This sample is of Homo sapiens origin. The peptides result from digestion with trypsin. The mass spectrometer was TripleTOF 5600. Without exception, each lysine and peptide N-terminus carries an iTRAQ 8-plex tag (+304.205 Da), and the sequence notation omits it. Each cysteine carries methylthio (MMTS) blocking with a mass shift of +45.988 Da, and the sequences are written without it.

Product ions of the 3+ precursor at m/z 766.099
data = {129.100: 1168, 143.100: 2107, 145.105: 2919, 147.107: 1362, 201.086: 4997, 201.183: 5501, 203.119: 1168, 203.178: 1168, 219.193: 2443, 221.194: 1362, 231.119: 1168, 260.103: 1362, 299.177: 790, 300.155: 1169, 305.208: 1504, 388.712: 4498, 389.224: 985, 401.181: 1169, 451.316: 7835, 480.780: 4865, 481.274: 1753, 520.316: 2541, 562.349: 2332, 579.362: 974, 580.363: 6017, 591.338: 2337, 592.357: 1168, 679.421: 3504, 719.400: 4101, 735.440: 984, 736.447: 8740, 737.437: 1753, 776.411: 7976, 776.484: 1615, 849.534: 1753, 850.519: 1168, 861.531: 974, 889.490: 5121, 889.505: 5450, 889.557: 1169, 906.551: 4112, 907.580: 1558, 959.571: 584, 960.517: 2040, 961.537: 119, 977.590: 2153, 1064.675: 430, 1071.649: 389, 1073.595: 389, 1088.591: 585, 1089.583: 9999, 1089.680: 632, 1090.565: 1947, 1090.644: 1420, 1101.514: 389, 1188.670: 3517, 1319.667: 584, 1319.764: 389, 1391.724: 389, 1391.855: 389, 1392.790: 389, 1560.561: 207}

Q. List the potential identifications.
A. SGAAQGLAEVMAGLGVEK, 0.99

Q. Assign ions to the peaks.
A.
y1: 451.316
y2: 580.363
y3: 679.421
y4: 736.447
y5: 849.534
y6: 906.551
y7: 977.590
b4: 591.338
b5: 719.400
b6: 776.411
b7: 889.505
b9: 1089.583
y2-H2O: 562.349
y7-H2O: 959.571
y7-NH3^2+: 480.780
internal-AE: 201.086
internal-MAG: 260.103
internal-AEV: 300.155